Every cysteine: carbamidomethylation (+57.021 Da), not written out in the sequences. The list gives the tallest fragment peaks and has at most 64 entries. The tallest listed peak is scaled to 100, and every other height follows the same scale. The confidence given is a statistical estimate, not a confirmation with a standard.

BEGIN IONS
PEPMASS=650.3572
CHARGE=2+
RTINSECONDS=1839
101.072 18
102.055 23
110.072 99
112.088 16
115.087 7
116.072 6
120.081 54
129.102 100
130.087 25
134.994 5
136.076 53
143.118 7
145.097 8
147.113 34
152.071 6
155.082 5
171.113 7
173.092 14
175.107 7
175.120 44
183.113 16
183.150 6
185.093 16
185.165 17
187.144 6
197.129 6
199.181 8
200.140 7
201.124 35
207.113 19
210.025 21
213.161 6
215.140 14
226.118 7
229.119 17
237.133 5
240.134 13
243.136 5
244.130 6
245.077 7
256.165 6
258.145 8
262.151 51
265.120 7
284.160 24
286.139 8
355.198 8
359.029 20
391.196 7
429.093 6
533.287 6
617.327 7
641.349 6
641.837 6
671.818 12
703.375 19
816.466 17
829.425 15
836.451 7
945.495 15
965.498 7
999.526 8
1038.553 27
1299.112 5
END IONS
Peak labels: 175.12 y1 +R, 262.15 y2 +S, 391.20 y3 +E, 945.50 y8, 185.09 b2 +(ac)-AA, 284.16 b3 +V, 355.20 b4 +A, 1038.55 b10, 829.43 y7-17, 999.53 y9-17, 256.17 a3, 641.35 precursor-18^2, 641.84 precursor-17^2, 102.06 Imm-E, 112.09 Imm-R-17
Match: (ac)-AAVAVAVREESR
How sure: 75%

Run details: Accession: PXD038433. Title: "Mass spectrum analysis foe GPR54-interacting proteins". Taxon: Mus musculus. Sample details: strain: RAW264.7; material: macrophage cell line whole-cell lysate; time: 20 minutes; extract: anti-Gpr54 immunoprecipitation, on-bead tryptic digest. Proteins were subjected to digestion with trypsin. The peptide ions were fragmented by HCD; the mass spectrometer was Q Exactive.